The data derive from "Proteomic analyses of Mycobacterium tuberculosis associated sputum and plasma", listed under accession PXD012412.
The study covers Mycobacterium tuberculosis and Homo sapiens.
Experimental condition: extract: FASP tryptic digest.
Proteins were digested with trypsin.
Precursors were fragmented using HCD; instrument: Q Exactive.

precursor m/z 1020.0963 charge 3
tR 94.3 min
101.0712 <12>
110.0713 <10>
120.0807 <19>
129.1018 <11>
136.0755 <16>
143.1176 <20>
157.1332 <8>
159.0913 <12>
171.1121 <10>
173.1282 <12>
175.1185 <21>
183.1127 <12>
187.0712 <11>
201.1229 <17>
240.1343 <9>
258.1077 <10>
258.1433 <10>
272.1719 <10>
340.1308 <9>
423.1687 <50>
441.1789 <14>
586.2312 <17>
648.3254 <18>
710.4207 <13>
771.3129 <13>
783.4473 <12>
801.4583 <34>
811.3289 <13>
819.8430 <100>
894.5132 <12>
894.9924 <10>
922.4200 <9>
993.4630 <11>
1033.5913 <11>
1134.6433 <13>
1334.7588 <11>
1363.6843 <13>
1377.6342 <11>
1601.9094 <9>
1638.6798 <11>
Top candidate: C[+39.9949]PVTYGQC[+57.0215]LMLNPPNFC[+57.0215]EMDGQC[+57.0215]KR (weak)
Fragment ions: 819.8430: y13++, 423.1687: b4-H2O, 175.1185: y1, 120.0807: imm F, 648.3254: y5, 586.2312: b5-H2O, 201.1229: internal-VT, 136.0755: imm Y, 441.1789: b4, 771.3129: y12++, 811.3289: y13-NH3++, 173.1282: internal-VT-CO, 101.0712: imm Q, 183.1127: internal-VT-H2O, 1638.6798: y13, 340.1308: b3